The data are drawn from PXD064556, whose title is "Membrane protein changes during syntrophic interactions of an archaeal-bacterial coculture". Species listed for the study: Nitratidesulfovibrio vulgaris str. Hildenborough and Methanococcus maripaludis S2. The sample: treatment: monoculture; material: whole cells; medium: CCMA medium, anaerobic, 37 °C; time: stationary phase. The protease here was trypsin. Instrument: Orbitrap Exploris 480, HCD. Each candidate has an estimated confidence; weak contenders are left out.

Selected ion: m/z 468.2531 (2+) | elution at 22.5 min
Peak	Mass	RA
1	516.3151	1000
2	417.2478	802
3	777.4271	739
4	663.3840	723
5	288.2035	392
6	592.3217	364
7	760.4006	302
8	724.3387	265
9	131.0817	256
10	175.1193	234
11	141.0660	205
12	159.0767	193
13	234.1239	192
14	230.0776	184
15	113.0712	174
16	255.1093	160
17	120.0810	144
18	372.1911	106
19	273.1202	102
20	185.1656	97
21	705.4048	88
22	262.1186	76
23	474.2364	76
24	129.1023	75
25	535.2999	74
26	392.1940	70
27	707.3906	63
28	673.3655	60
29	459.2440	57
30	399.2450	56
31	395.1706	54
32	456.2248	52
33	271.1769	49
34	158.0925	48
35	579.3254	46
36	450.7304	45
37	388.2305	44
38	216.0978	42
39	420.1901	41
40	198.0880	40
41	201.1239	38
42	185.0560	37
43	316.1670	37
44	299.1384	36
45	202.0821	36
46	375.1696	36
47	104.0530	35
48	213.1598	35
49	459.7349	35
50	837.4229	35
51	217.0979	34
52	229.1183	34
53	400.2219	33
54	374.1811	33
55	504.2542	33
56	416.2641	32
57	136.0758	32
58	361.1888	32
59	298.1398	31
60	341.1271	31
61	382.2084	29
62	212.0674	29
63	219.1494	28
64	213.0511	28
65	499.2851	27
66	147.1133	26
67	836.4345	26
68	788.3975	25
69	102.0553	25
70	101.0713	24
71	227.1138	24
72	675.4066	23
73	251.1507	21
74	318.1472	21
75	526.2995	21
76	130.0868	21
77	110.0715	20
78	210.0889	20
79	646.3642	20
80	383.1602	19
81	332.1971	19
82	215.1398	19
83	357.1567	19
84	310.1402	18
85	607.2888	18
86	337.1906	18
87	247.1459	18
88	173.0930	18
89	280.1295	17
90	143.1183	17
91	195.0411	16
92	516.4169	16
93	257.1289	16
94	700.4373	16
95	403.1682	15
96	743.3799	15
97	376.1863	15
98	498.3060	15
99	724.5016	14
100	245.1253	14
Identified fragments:
175.1193: y1
288.2035: y2
417.2478: y3
516.3151: y4
663.3840: y5
332.1971: y5²⁺
777.4271: y6
159.0767: b2
273.1202: b3
420.1901: b4
158.0925: y1-NH3
271.1769: y2-NH3
400.2219: y3-NH3
498.3060: y4-H2O
499.2851: y4-NH3
760.4006: y6-NH3
141.0660: b2-H2O
255.1093: b3-H2O
743.3799: b7-H2O
131.0817: a2
245.1253: a3
392.1940: a4
459.2440: precursor-H2O²⁺
459.7349: precursor-NH3²⁺
198.0880: internal TN-H2O
201.1239: internal VE-CO
216.0978: internal TN
219.1494: internal FV-CO
229.1183: internal VE
234.1239: internal NF-CO
247.1459: internal FV
262.1186: internal NF
361.1888: internal NFV
376.1863: internal FVE
102.0553: E immonium
120.0810: F immonium
Top hit: GTNFVELR
Assignment confidence: very strong, 99%
Other candidates: nothing close
Mods: none; Molecular formula: C41H66N12O13; Calculated monoisotopic mass: 934.4872 Da; Matched intensity: 67%; Cleavages seen: 6 of 7; Protein match: Imidazole glycerol phosphate synthase subunit HisF (hisF, P62454); Location: 20-27; Neutral mass: 934.492 Da